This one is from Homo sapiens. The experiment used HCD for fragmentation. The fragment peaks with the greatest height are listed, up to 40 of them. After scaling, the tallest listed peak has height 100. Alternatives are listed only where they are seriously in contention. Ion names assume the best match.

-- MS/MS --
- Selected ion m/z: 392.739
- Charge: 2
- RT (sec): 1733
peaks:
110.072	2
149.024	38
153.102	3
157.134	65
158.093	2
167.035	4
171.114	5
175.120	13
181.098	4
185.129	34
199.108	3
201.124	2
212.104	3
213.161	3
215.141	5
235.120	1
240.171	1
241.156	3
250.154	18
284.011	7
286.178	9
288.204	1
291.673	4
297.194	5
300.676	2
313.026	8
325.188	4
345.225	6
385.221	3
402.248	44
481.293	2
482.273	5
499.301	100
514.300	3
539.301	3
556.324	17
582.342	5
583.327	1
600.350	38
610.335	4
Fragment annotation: 499.301 = y5; 157.134 = a2; 402.248 = y4; 600.350 = y6; 185.129 = b2; 250.154 = y5^2; 175.120 = y1; 286.178 = b3; 345.225 = y3; 171.114 = internal GL; 482.273 = y5-NH3; 215.141 = internal IT; 582.342 = y6-H2O; 325.188 = internal PGGL; 181.098 = internal TP-H2O; 291.673 = y6-H2O^2; 212.104 = internal PGG; 199.108 = internal TP; 385.221 = y4-NH3; 158.093 = y1-NH3; 300.676 = y6^2; 288.204 = y2; 583.327 = y6-NH3
Likeliest peptide: AITPGGLR
Estimated confidence: 99%
Formula: C34H61N11O10 | Share of listed intensity explained: 78% | From protein: Serine hydroxymethyltransferase, mitochondrial (SHMT2, P34897) | Location: 418-425 | Protein's organism: Homo sapiens | Measured neutral mass: 783.463 Da | Residues whose order the peaks leave open: A1-I2